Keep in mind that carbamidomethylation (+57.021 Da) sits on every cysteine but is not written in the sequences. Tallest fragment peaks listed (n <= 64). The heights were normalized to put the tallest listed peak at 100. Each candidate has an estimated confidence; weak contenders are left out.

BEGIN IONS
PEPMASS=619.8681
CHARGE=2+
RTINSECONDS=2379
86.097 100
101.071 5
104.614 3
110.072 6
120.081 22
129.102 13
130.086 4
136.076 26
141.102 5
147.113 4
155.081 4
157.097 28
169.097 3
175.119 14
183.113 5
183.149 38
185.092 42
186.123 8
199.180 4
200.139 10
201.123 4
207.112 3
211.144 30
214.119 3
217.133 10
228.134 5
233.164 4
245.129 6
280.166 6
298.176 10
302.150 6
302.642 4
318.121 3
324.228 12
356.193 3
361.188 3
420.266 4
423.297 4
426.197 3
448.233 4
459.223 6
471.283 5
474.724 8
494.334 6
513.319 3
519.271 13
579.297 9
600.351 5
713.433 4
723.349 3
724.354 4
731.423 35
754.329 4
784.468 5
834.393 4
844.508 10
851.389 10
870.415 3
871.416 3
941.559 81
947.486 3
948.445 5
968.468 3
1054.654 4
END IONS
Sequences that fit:
  SPIPIIVAICR [firm, 99%]
Modified residues: only the fixed ones
Precursor mass error: -0.0 ppm
Backbone bonds with an ion: 7 of 10
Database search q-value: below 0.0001
Protein match: Myosin XV (EmuJ_001038000, A0A068YKH5)
Species: Echinococcus multilocularis
Neutral mass: 1237.722 Da
Residues the ladder does not order: S1-P2, I6-V7, I9-C10
Identified fragments: {"175.119": "y(1) +R", "448.233": "y(3) +IC", "519.271": "y(4) +A", "731.423": "y(6) +IV", "844.508": "y(7) +I", "941.559": "y(8) +P", "471.283": "y(8)++", "185.092": "b(2) +SP", "298.176": "b(3) +I", "318.121": "y(2)-NH3", "280.166": "b(3)-H2O", "157.097": "a(2)", "183.149": "internal PI-CO", "211.144": "internal PI", "324.228": "internal IPI", "423.297": "internal PIIV", "494.334": "internal PIIVA", "86.097": "imm. L/I"}

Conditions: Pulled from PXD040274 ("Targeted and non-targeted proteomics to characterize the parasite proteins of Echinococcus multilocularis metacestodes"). The specimen is from Echinococcus multilocularis. Conditions of this sample: material: metacestode vesicle tissue; method: nanoLC C18, Q Exactive, data-dependent label-free. Cleaved with trypsin. Fragmentation mode: HCD.